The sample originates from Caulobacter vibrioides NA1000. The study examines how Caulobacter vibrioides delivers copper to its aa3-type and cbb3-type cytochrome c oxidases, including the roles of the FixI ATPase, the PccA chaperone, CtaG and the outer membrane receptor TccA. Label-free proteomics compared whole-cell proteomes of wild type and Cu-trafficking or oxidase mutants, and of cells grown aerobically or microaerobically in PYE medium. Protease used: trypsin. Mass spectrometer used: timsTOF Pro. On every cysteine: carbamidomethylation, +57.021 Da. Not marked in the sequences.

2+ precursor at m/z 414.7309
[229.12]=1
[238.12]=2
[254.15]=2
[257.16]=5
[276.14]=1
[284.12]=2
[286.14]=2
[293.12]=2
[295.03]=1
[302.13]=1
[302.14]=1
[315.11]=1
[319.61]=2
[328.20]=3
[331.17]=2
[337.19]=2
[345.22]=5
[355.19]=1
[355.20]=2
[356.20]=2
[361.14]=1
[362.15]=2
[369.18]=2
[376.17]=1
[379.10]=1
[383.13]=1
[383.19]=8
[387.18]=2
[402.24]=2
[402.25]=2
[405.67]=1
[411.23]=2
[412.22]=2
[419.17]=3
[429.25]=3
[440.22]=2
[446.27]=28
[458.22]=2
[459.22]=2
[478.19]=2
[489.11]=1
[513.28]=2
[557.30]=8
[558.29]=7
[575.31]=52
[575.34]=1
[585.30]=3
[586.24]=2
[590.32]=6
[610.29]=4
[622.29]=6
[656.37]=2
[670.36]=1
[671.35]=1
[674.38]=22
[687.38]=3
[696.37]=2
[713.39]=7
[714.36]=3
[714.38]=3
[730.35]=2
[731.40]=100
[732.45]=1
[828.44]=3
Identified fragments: 345.22 is y(3), 446.27 is y(4), 575.31 is y(5), 674.38 is y(6), 731.40 is y(7), 254.15 is b(3), 383.19 is b(4), 257.16 is y(2)-NH3, 328.20 is y(3)-NH3, 429.25 is y(4)-NH3, 557.30 is y(5)-H2O, 558.29 is y(5)-NH3, 656.37 is y(6)-H2O, 713.39 is y(7)-H2O, 714.38 is y(7)-NH3, 355.20 is a(4), 229.12 is internal VE, 284.12 is internal ETA-H2O, 286.14 is internal GVE, 302.14 is internal ETA, 387.18 is internal GVET
Sequence: PGVETAVR - high, 99%
PTMs: none | Theoretical neutral mass: 827.4501 Da | From protein: Phosphoglycerate kinase (pgk, B8H4J9) | Taxon: Caulobacter vibrioides | Neutral mass: 827.447 Da | Order not shown by the fragments: A6-R8